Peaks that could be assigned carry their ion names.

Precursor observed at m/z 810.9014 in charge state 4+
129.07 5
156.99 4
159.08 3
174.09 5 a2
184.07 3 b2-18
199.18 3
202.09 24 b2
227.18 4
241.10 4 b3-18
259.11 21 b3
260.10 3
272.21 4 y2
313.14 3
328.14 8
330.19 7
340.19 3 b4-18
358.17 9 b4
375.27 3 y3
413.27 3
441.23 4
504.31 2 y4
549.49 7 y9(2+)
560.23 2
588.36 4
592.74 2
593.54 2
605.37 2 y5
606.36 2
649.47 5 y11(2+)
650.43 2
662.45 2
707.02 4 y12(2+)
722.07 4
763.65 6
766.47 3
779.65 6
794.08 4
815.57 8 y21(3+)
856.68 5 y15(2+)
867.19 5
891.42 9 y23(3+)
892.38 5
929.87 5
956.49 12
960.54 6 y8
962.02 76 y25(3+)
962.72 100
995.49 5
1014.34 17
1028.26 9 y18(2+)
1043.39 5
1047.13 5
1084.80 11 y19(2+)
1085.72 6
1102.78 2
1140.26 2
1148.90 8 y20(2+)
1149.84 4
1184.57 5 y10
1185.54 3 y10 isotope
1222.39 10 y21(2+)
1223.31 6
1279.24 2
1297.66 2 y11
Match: NSGVPDDIFKLDDLSVLDLSHNQLTECPR
Estimated confidence: secure, 99%
Share of listed intensity explained: 48%; Bond coverage: 18 of 28; Protein match: Protein flightless-1 homolog (Flii, Q9JJ28); Position in protein: 93-121; Protein's organism: Mus musculus; Precursor neutral mass: 3239.576 Da; Order not shown by the fragments: N1-S2, P5-D6, D7-I8, D12-L14, S15-L17, N22-L24, P28-R29

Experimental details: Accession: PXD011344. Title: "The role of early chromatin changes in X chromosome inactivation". Organism(s): Mus musculus. Sample details: strain: TX1072 female embryonic stem cell line or derived clone; material: embryonic stem cell nuclear extract; extract: anti-FLAG immunoprecipitation, on-bead digest. Proteins were proteolysed with trypsin. Mass spectrometer: Orbitrap Fusion. Fragmentation method: HCD. Low-resolution MS/MS; allow 0.5 m/z on fragment masses.